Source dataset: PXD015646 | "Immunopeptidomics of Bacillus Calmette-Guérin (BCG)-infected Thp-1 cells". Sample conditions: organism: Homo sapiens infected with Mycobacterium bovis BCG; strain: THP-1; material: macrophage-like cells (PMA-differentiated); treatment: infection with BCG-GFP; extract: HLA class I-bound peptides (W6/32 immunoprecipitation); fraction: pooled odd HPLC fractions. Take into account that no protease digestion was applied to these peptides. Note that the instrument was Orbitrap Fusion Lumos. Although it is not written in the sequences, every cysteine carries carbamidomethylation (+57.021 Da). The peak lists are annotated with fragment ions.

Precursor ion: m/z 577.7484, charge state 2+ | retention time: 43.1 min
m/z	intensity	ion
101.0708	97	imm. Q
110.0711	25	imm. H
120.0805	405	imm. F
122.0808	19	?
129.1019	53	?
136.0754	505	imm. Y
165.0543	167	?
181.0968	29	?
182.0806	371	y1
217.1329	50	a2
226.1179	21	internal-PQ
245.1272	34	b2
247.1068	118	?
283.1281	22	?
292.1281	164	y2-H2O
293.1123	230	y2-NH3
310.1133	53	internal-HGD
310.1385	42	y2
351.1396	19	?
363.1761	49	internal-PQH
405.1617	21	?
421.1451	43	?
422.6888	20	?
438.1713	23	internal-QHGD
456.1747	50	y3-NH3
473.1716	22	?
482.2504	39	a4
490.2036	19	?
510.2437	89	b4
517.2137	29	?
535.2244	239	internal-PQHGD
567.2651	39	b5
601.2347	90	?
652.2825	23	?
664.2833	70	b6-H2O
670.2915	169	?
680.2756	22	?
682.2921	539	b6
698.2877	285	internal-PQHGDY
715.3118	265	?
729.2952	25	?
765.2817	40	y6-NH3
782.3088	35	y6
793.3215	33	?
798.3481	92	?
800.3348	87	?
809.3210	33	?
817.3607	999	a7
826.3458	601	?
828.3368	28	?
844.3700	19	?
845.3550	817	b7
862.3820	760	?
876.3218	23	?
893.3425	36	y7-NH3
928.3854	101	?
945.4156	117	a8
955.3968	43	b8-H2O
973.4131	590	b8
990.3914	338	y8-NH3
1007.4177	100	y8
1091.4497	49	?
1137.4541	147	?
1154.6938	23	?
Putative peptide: FPQHGDYQY (very strong, 99%)
Modifications: none | Calculated mass: 1153.4829 Da | Explained intensity: 67% | Bond coverage: 8 of 8 | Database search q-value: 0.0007 | Residues the ladder does not order: none